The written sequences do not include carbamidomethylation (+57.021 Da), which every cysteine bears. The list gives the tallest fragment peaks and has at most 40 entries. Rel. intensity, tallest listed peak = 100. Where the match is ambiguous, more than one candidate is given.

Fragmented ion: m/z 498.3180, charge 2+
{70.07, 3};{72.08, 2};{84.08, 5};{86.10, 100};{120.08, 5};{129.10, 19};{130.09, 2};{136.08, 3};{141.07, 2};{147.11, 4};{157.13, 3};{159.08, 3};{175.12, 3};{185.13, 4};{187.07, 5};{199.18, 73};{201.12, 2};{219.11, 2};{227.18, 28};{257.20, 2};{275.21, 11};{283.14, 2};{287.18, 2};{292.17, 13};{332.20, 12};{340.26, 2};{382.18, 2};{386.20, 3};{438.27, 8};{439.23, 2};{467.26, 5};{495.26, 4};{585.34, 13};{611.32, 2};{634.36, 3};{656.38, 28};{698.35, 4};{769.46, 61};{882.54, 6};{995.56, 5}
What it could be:
* LIIAFYKK, very high, 99%
Formula: C51H82N10O10
Calculated monoisotopic mass: 994.6215 Da
Mass error: -0.1 ppm
Matched intensity: 90%
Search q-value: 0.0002
Order taken from the database: none
Marked peaks:
  84.08 imm. K-NH3
  86.10 imm. L/I
  120.08 imm. F
  129.10 y_1-H2O
  130.09 y_1-NH3
  136.08 imm. Y
  147.11 y_1
  157.13 int. IA-CO
  185.13 int. IA
  199.18 a_2
  219.11 int. AF
  227.18 b_2
  257.20 y_2-H2O
  275.21 y_2
  292.17 int. YK
  332.20 int. IAF
  340.26 b_3
  382.18 int. AFY
  438.27 y_3
  439.23 int. FYK
  495.26 int. IAFY
  585.34 y_4
  656.38 y_5
  769.46 y_6
  882.54 y_7

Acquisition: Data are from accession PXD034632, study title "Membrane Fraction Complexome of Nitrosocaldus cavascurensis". Species: Candidatus Nitrosocaldus cavascurensis. Sample conditions: material: cell membrane fraction; medium: freshwater medium with 1 mM ammonium chloride and 1 mM pyruvate; setting: bioreactor batch culture at 68 °C, pH 7.0; extract: n-dodecyl-beta-D-maltoside solubilized membrane proteins, blue-native PAGE gel bands. Proteins were cut into peptides with trypsin. Measured on Q Exactive HF. Multiply charged fragments may be listed at their singly charged m/z, since the data were charge-deconvoluted.